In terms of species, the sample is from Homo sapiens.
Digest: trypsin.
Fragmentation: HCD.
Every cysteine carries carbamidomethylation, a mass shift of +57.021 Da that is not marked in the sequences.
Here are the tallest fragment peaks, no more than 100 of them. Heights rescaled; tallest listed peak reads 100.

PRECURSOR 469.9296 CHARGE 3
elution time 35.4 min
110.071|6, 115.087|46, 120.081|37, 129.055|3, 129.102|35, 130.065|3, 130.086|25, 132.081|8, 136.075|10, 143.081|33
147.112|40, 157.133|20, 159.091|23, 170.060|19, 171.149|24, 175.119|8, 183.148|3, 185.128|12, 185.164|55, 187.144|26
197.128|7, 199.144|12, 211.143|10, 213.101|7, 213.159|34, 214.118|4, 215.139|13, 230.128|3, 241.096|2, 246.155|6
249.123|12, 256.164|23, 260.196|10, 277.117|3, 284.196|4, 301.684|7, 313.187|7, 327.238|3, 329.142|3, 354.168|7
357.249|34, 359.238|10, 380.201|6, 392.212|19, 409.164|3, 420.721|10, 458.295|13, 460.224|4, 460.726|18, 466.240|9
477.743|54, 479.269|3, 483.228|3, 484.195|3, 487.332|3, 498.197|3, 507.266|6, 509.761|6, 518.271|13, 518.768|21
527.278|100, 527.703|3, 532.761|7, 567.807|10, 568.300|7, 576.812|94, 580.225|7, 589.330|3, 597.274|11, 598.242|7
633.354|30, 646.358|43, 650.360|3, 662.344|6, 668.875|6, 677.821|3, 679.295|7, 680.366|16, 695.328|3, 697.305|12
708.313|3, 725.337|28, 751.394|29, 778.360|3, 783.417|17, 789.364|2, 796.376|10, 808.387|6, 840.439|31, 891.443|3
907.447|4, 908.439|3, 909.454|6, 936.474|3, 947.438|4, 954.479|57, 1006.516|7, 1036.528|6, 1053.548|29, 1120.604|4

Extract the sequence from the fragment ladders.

For the precursor at m/z 469.9296 in charge state 3+, the neutral mass is 1406.767 Da.

The y series is read from the C-terminus and starts from water plus a proton (19.018):
y1 147.112: +128.094 = K
y2 260.196: +113.084 = L/I
y3 357.249: +97.053 = P
y4 458.295: +101.046 = T
y5 589.330: +131.035 = M
y6 646.358: +57.028 = G
y7 783.417: +137.059 = H
y8 840.439: +57.022 = G
y9 954.479: +114.040 = N
y10 1053.548: +99.069 = V
Gap between the last y ion and the whole peptide (MH+): 354.23 = an unassigned stretch

Series: b; read from: N-terminus; start: a proton (1.007):
b2 143.081: +142.074 = tentatively A + A
b3 256.164: +113.083 = L/I

b 256.164 plus y 1053.548 differs from the neutral mass plus two protons by 99.07 = V

Reading, N- to C-terminus: [gap 142.074]LVVNGHGMTPLK (unresolved stretches are given as masses). Any L could be I.

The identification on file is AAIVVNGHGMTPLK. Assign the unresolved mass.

The gap of 142.074 is AA, calculated 142.074.
Peptide mass: 1406.770 Da (calculated).

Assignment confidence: 99%
Annotation: 147.112 -> y1; 260.196 -> y2; 357.249 -> y3; 458.295 -> y4; 589.330 -> y5; 646.358 -> y6; 783.417 -> y7; 392.212 -> y7++; 840.439 -> y8; 420.721 -> y8++; 954.479 -> y9; 477.743 -> y9++; 1053.548 -> y10; 527.278 -> y10++; 576.812 -> y11++; 633.354 -> y12++; 668.875 -> y13++; 143.081 -> b2; 256.164 -> b3; 129.102 -> y1-H2O; 130.086 -> y1-NH3; 936.474 -> y9-H2O; 1036.528 -> y10-NH3; 518.271 -> y10-H2O++; 518.768 -> y10-NH3++; 567.807 -> y11-H2O++; 568.300 -> y11-NH3++; 115.087 -> a2; 157.133 -> int(AI-CO); 171.149 -> int(VV-CO); 183.148 -> int(PL-CO); 185.128 -> int(AI); 185.164 -> int(IV-CO); 199.144 -> int(VV); 211.143 -> int(PL); 213.159 -> int(IV); 214.118 -> int(VN); 284.196 -> int(AIV); 313.187 -> int(VVN); 110.071 -> Imm-H